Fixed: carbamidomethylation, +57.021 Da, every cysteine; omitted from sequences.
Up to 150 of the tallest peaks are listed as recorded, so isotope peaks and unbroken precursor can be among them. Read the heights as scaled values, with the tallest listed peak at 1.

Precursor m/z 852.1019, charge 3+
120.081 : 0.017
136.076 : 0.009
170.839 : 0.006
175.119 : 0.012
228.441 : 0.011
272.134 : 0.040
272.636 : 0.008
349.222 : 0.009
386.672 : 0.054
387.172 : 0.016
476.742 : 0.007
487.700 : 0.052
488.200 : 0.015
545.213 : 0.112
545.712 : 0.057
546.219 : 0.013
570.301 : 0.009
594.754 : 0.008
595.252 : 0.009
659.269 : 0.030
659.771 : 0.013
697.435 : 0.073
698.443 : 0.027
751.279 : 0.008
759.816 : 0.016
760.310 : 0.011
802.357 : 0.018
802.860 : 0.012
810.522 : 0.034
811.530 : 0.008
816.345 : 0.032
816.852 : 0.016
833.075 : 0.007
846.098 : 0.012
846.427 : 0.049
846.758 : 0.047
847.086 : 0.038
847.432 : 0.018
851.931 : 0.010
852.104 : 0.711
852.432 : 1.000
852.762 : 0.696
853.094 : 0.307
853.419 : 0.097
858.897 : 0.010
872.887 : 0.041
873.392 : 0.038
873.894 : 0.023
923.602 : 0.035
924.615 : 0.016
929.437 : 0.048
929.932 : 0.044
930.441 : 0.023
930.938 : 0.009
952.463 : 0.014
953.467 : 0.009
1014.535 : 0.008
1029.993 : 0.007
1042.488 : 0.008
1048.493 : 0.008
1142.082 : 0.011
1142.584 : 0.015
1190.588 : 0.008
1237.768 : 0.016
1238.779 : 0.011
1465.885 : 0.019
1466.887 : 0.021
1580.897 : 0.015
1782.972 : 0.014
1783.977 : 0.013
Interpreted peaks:
mz,ion
175.12,y1
697.44,y7
349.22,y7++
810.52,y8
923.60,y9
1237.77,y12
1465.89,y14
1580.90,y15
1782.97,y17
1142.08,y21++
272.13,b2
386.67,b6++
487.70,b8++
545.21,b9++
594.75,b10++
659.27,b11++
759.82,b13++
816.35,b14++
872.89,b15++
929.44,b16++
1190.59,b22++
846.10,prec-H2O+++
846.43,prec-NH3+++
852.10,prec+++
387.17,b6++ isotope
488.20,b8++ isotope
545.71,b9++ isotope
546.22,b9++ 2nd isotope
595.25,b10++ isotope
659.77,b11++ isotope
698.44,y7 isotope
811.53,y8 isotope
816.85,b14++ isotope
846.76,prec-NH3+++ isotope
847.09,prec-NH3+++ 2nd isotope
852.43,prec+++ isotope
852.76,prec+++ 2nd isotope
853.09,prec+++ 3rd isotope
873.39,b15++ isotope
873.89,b15++ 2nd isotope
929.93,b16++ isotope
930.44,b16++ 2nd isotope
930.94,b16++ 3rd isotope
1142.58,y21++ isotope
1238.78,y12 isotope
1466.89,y14 isotope
1783.98,y17 isotope
Ranking: {"RDRDNDSDDVESNLLLPAGIALR": "very strong, 99%"}
PTMs: none
Mass error: +2.2 ppm
Matched intensity: 92%
Cleavages seen: 11 of 22
Precursor neutral mass: 2553.284 Da
Residues the ladder does not order: R1-D2, R3-D6, S7-D8, S12-N13, P17-L22

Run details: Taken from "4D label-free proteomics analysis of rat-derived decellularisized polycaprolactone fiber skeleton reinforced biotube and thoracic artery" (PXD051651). The sample analysed here came from Rattus norvegicus. The sample: material: decellularized polycaprolactone fiber reinforced biotube. The peptides result from digestion with trypsin. Instrument and fragmentation method: Orbitrap Fusion, HCD.